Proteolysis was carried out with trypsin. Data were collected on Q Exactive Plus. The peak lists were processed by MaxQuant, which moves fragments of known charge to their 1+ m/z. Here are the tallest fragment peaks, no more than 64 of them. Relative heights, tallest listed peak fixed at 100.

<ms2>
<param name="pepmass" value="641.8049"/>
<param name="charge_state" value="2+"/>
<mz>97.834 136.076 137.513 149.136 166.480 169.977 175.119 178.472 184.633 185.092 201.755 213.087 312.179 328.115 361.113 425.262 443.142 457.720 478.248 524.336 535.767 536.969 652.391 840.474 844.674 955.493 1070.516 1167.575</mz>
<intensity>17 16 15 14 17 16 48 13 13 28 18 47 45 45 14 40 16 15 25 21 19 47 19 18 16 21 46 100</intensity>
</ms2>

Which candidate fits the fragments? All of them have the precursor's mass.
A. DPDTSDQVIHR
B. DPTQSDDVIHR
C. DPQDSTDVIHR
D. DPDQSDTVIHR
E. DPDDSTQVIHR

It is E, DPDDSTQVIHR. For the b and y ions, the match counts are 12 for A, 8 for B, 8 for C, 11 for D and 14 for E.

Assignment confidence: 99%
Ion assignments: 175.119 -> y1 | 312.179 -> y2 | 425.262 -> y3 | 524.336 -> y4 | 652.391 -> y5 | 840.474 -> y7 | 955.493 -> y8 | 478.248 -> y8^2 | 1070.516 -> y9 | 535.767 -> y9^2 | 1167.575 -> y10 | 213.087 -> b2 | 328.115 -> b3 | 443.142 -> b4 | 185.092 -> a2